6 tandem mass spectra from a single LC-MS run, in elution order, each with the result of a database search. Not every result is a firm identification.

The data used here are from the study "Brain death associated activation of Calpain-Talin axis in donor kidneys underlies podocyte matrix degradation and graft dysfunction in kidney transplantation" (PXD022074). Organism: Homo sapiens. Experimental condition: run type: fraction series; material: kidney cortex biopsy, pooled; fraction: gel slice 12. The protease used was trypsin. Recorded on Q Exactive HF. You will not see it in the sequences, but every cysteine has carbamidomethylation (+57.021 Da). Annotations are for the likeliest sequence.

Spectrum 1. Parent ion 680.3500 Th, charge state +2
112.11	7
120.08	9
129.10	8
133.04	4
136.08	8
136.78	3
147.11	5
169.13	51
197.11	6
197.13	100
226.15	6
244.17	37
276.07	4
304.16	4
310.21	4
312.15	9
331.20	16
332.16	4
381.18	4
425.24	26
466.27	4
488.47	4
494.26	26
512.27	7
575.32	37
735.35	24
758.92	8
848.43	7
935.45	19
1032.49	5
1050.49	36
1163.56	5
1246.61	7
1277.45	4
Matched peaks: a1 = 112.11 | immonium F = 120.08 | y1-H2O = 129.10 | immonium C(cam) = 133.04 | y1 = 147.11 | a2 = 169.13 | b2 = 197.13 | y2-H2O = 226.15 | y2 = 244.17 | b3 = 310.21 | y3 = 331.20 | internal-PFS = 332.16 | b4 = 425.24 | b5-H2O = 494.26 | b5 = 512.27 | y5 = 575.32 | y6 = 735.35 | y7 = 848.43 | y8 = 935.45 | y9-H2O = 1032.49 | y9 = 1050.49 | y10 = 1163.56
Assignment: (+26.02)-LGLDSLCPFSPK, good, 85%
Modifications: an acetaldehyde adduct on the N-terminus; Theoretical neutral mass: 1358.6904 Da; Bonds covered: 9 of 11; Order not fixed by the main ion series: L1-G2, P8-F9

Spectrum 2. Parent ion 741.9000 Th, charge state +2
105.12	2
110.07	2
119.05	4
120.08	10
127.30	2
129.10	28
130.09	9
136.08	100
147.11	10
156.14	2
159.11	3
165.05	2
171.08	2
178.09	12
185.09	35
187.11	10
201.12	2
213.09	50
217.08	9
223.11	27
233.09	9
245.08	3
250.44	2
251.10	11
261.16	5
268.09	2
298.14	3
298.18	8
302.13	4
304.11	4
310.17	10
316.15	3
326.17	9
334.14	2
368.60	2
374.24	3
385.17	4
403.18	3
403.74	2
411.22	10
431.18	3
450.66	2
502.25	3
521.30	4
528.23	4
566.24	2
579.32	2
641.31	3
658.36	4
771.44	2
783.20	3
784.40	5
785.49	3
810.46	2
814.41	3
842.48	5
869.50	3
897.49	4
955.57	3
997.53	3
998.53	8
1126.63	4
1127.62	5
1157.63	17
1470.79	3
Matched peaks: immonium H = 110.07 | immonium F = 120.08 | y1-H2O = 129.10 | y1-NH3 = 130.09 | y1 = 147.11 | a2 = 185.09 | b2 = 213.09 | y2 = 261.16 | internal-LSD-H2O = 298.14 | a3 = 298.18 | internal-LSD = 316.15 | b3 = 326.17 | y3 = 374.24 | y4 = 521.30 | b5 = 528.23 | y10++ = 579.32 | b6 = 641.31 | y5 = 658.36 | y6 = 771.44 | y7 = 842.48 | y8 = 955.57 | y10 = 1157.63
Assignment: (+26.02)-DALSDLALHFLNK, fair, 80%

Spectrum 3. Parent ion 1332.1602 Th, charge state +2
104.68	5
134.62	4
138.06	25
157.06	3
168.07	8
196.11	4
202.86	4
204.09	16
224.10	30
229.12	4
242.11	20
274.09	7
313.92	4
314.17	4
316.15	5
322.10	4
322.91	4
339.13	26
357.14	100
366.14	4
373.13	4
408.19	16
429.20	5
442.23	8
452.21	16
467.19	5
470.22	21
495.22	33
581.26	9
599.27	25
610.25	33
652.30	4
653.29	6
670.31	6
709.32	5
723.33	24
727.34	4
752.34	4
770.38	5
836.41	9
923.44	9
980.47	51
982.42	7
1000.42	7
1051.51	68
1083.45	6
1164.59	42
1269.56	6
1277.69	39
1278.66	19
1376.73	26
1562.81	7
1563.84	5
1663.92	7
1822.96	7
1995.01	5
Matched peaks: b2-H2O = 224.10 | internal-DI = 229.12 | b2 = 242.11 | internal-LDS = 316.15 | b3-H2O = 339.13 | b3 = 357.14 | y3 = 408.19 | internal-DIEA = 429.20 | a4 = 442.23 | b4-H2O = 452.21 | b4 = 470.22 | y4 = 495.22 | b5-H2O = 581.26 | b5 = 599.27 | y5 = 610.25 | b6-H2O = 652.30 | b6 = 670.31 | b7-H2O = 709.32 | y6 = 723.33 | b7 = 727.34 | y7 = 836.41 | y8 = 923.44 | y9 = 980.47 | b10-H2O = 982.42 | b10 = 1000.42 | y10 = 1051.51 | b11-H2O = 1083.45 | y11 = 1164.59 | b13-H2O = 1269.56 | y12 = 1277.69 | y13 = 1376.73 | y16 = 1663.92
Assignment: (+42.01)-AQDIEAGDGTTSVVIIAGSLLDSCTK, fair, 80%

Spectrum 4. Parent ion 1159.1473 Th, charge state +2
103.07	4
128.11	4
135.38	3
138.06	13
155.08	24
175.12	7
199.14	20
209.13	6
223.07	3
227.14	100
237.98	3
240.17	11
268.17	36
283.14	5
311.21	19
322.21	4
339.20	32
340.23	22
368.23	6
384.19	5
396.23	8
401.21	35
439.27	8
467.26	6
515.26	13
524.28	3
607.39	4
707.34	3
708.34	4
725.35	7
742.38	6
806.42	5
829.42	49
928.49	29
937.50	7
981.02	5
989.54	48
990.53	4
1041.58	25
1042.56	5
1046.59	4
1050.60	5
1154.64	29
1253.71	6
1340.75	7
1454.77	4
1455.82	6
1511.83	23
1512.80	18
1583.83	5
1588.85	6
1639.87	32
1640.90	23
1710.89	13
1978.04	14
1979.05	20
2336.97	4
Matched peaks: a1 = 128.11 | internal-PG = 155.08 | y1 = 175.12 | a2 = 199.14 | b2-H2O = 209.13 | b2 = 227.14 | internal-IPG = 268.17 | b3-H2O = 322.21 | internal-AIPG = 339.20 | b3 = 340.23 | y3-NH3 = 384.19 | internal-PGLAG = 396.23 | y3 = 401.21 | internal-PGLAGA = 467.26 | y4 = 515.26 | b6 = 607.39 | y6-NH3 = 725.35 | y6 = 742.38 | y7 = 829.42 | y8 = 928.49 | y20-NH3++ = 981.02 | y20++ = 989.54 | y9 = 1041.58 | y10 = 1154.64 | y11 = 1253.71 | y12 = 1340.75 | y14 = 1511.83 | y16 = 1639.87 | y17 = 1710.89 | y20 = 1978.04 | y20 iso1 = 1979.05
Assignment: (+42.01)-IAIPGLAGAGNSVLLVSNLNPER, fair, 80%

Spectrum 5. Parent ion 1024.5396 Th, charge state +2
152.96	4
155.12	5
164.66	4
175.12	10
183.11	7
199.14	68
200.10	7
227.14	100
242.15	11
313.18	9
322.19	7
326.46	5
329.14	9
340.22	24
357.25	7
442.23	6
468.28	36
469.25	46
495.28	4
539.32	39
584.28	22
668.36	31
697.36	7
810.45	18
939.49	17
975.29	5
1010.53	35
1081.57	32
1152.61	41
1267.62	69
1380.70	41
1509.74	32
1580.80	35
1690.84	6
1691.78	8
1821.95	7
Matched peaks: y1 = 175.12 | a2 = 199.14 | internal-QA = 200.10 | b2 = 227.14 | internal-IQ = 242.15 | internal-IQA = 313.18 | y2 = 322.19 | internal-QAE = 329.14 | b3 = 340.22 | internal-IQAE = 442.23 | b4 = 468.28 | y3 = 469.25 | b5 = 539.32 | y4 = 584.28 | b6 = 668.36 | y5 = 697.36 | y6 = 810.45 | y7 = 939.49 | y8 = 1010.53 | y9 = 1081.57 | y10 = 1152.61 | y11 = 1267.62 | y12 = 1380.70 | y13 = 1509.74 | y14 = 1580.80 | y15-H2O = 1690.84 | y16 = 1821.95
Assignment: (+26.02)-TVIQAEIDAAAELIDFFR, good, 85%
Modifications: an acetaldehyde adduct on the N-terminus; Theoretical neutral mass: 2047.0626 Da; Bonds covered: 16 of 17; Order not fixed by the main ion series: T1-V2

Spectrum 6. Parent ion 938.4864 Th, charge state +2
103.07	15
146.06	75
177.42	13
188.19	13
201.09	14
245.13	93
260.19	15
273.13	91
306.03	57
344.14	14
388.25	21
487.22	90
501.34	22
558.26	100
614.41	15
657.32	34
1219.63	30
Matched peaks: a1 = 146.06 | a2 = 245.13 | b2 = 273.13 | y3 = 388.25 | b4 = 487.22 | y4 = 501.34 | b5 = 558.26 | y5 = 614.41 | b6 = 657.32 | y10 = 1219.63
Assignment: (+26.02)-M(+15.99)VVDAVMMLDDLLQLK, tentative, 40%